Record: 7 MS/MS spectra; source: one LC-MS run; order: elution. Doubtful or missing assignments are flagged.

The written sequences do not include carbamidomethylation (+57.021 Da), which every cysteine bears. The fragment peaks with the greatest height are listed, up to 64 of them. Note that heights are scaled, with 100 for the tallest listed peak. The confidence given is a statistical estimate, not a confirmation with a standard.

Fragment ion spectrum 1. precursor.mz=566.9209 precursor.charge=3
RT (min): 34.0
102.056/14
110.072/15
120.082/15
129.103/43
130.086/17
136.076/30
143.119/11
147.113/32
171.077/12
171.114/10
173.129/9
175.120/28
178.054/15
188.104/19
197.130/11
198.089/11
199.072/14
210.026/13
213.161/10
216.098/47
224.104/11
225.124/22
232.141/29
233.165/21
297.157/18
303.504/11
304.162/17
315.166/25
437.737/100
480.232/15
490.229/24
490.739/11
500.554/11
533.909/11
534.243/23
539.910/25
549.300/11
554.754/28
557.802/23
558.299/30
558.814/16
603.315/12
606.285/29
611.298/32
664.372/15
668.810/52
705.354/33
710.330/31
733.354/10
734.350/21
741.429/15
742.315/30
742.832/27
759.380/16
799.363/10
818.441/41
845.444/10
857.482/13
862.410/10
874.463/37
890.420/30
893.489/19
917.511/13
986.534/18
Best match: TNM[Oxidation]DLEFERNEER (prob. 99%)
PTMs: oxidation on M3; Chemical formula: C68H107N21O28S; Theoretical neutral mass: 1697.7315 Da; Precursor mass error: +5.5 ppm; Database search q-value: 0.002; Protein: Aconitate hydratase (acnA, A0ABT6TQS6); Order not fixed by the main ion series: F7-E11
Annotated peaks: 102.056 imm. E | 120.082 imm. F | 175.120 y1 | 188.104 a2 | 198.089 b2-H2O | 199.072 b2-NH3 | 216.098 b2 | 304.162 y2 | 490.229 y7++ | 554.754 y8++ | 611.298 y9++ | 668.810 y10++ | 710.330 y11-CH4SO++ | 742.315 y11++ | 799.363 y12++

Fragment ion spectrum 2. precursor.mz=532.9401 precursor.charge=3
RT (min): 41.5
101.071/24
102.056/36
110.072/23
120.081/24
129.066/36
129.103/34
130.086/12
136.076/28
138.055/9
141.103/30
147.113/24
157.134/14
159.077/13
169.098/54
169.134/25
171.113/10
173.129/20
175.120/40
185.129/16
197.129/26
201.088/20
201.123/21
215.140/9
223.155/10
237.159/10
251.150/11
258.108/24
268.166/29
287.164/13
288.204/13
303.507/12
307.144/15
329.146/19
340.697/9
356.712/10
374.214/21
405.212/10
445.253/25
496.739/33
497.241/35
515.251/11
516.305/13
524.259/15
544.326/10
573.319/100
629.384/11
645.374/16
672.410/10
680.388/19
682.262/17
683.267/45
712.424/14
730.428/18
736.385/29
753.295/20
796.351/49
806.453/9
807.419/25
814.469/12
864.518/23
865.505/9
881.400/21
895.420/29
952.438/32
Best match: M[Oxidation]RVIITLACTNCK at M+1 (prob. 80%)
Annotated peaks: 129.103 y1-H2O | 130.086 y1-NH3 | 147.113 y1 | 307.144 y2 | 356.712 b6-H2O++ | 516.305 b4 | 629.384 b5 | 682.262 y5 | 683.267 y5 iso1 | 712.424 b6-H2O | 730.428 b6 | 753.295 y6

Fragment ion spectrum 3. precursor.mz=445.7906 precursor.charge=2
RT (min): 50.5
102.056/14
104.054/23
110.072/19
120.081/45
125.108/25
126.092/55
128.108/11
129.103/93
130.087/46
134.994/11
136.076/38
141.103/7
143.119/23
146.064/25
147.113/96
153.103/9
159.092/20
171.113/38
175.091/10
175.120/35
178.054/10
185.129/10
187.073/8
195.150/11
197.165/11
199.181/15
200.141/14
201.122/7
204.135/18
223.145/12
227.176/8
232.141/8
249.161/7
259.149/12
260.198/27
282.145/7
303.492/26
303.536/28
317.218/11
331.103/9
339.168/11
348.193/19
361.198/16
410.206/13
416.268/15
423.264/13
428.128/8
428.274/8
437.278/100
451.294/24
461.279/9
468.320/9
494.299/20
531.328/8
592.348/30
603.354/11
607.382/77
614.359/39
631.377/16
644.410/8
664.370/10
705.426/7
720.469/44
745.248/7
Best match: [Acetyl]-KLLAYLK (prob. 90%)
PTMs: acetylation on the N-terminus; Chemical formula: C44H75N9O10; Theoretical neutral mass: 889.5637 Da; Precursor mass error: +3.3 ppm; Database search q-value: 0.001; Order not fixed by the main ion series: none
Annotated peaks: 129.103 y1-H2O | 130.087 y1-NH3 | 136.076 imm. Y | 143.119 a1 | 147.113 y1 | 171.113 b1 | 185.129 LA internal | 199.181 LL-CO internal | 227.176 LL internal | 260.198 y2 | 348.193 LAY internal | 423.264 y3 | 437.278 precursor-NH3++ | 451.294 b4-NH3 | 461.279 LLAY internal | 468.320 b4 | 494.299 y4 | 607.382 y5 | 614.359 b5-NH3 | 631.377 b5 | 720.469 y6

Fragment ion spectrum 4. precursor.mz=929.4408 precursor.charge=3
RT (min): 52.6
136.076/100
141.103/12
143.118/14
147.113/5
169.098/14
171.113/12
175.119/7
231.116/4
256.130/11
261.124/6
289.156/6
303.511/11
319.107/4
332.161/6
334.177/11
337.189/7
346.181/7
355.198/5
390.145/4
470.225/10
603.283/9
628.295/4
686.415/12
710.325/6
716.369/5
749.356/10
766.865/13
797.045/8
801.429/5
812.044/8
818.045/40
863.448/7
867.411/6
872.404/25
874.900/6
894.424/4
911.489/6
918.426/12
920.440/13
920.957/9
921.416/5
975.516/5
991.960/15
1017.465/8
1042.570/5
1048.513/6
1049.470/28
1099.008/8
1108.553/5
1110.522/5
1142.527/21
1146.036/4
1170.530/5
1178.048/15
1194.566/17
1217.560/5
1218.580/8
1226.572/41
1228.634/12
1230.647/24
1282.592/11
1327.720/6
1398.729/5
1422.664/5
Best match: GIYPASVDFSTDLHSM[Oxidation]GQFIQEGNR at M+1 (prob. 99%)
PTMs: oxidation on M16; Chemical formula: C121H181N33O41S; Theoretical neutral mass: 2784.2813 Da; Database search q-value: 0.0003; Order not fixed by the main ion series: G1-I2, T11-D12, S15-M16, G17-Q18, Q21-E22, G23-N24
Annotated peaks: 136.076 imm. Y | 141.103 PA-CO internal | 143.118 a2 | 169.098 PA internal | 171.113 b2 | 175.119 y1 | 256.130 PAS internal | 261.124 YP internal | 332.161 YPA internal | 334.177 b3 | 346.181 y3 | 355.198 PASV internal | 470.225 PASVD internal | 603.283 y5 | 710.325 y12++ | 716.369 y6 | 766.865 y13++ | 818.045 y22+++ | 863.448 y7 | 872.404 y23+++ | 874.900 y15++ | 918.426 y16++ | 991.960 y17++ | 1017.465 y18-CH4SO++ | 1048.513 y9 | 1049.470 y18++ | 1099.008 y19++ | 1110.522 y20-CH4SO++ | 1142.527 y20++ | 1146.036 y21-CH4SO++ | 1178.048 y21++ | 1194.566 y22-CH4SO++ | 1217.560 y22-H2O++ | 1226.572 y22++ | 1282.592 y11

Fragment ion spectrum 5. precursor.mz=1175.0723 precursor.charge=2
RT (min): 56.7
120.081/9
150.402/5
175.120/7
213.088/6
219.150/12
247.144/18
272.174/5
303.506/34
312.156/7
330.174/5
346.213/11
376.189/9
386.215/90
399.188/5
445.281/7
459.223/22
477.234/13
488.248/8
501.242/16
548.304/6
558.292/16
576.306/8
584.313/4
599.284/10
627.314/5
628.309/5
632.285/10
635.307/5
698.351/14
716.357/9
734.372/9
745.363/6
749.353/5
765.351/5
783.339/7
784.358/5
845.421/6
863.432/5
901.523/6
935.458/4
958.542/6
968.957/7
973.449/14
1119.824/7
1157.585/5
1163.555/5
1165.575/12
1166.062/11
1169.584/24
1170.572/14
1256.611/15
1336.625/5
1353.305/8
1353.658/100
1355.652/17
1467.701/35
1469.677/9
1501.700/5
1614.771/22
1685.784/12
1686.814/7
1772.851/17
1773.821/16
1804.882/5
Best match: FVETVSAFNPSPVNNLMDPNR at M+1 (prob. 99%)
PTMs: none; Chemical formula: C103H158N28O33S; Theoretical neutral mass: 2347.1267 Da; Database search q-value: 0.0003; Protein: catalase (DFP98_13060, A0A3D9IFL3); Order not fixed by the main ion series: F1-V2, P12-V13, P19-N20
Annotated peaks: 120.081 imm. F | 175.120 y1 | 213.088 DP internal | 219.150 a2 | 247.144 b2 | 376.189 b3 | 386.215 y3 | 459.223 b4-H2O | 477.234 b4 | 501.242 y4 | 548.304 a5 | 558.292 b5-H2O | 576.306 b5 | 632.285 y5 | 716.357 b7-H2O | 734.372 b7 | 745.363 y6 | 863.432 b8-H2O | 973.449 y8 | 1165.575 precursor-H2O++ | 1166.062 precursor-NH3++ | 1169.584 y10 | 1256.611 y11 | 1336.625 y12-NH3 | 1353.658 y12 | 1467.701 y13 | 1614.771 y14 | 1685.784 y15 | 1772.851 y16

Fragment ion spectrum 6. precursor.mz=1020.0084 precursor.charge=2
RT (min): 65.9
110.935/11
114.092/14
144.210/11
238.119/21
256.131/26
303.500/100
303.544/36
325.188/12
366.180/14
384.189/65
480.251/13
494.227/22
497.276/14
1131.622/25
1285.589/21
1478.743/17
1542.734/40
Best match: [Acetyl]-VNQIGSLTETFEAIEM[Oxidation]AK (prob. 35%)
Annotated peaks: 114.092 a1 | 238.119 b2-H2O | 256.131 b2 | 366.180 b3-H2O | 384.189 b3 | 480.251 b4-NH3 | 494.227 y4 | 497.276 b4 | 1285.589 y11 | 1478.743 y14-CH4SO | 1542.734 y14

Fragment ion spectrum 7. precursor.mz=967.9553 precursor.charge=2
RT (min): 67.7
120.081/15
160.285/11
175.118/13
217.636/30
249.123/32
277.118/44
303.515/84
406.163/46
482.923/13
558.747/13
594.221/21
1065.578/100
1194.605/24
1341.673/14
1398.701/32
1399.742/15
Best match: [Acetyl]-AYEMGFEPFYIADLAR (prob. 35%)
Annotated peaks: 120.081 imm. F | 175.118 y1 | 249.123 a2 | 277.118 b2 | 406.163 b3 | 594.221 b5 | 1065.578 y9 | 1194.605 y10 | 1341.673 y11 | 1398.701 y12

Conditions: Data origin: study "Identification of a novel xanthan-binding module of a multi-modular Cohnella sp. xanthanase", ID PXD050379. This sample is of Cohnella sp. origin. Culture supernatants in LDS buffer, short NuPAGE run, in-gel trypsin digestion; nanoLC C18 110 min gradient on Q Exactive HF-X, positive DDA HCD; MaxQuant LFQ. Conditions of this sample: strain: 56 VKM B-36720; genome: JAZDQE000000000; material: culture supernatant (secretome); extract: in-gel tryptic digest. Protease for the digest: trypsin. Method used for fragmentation: HCD.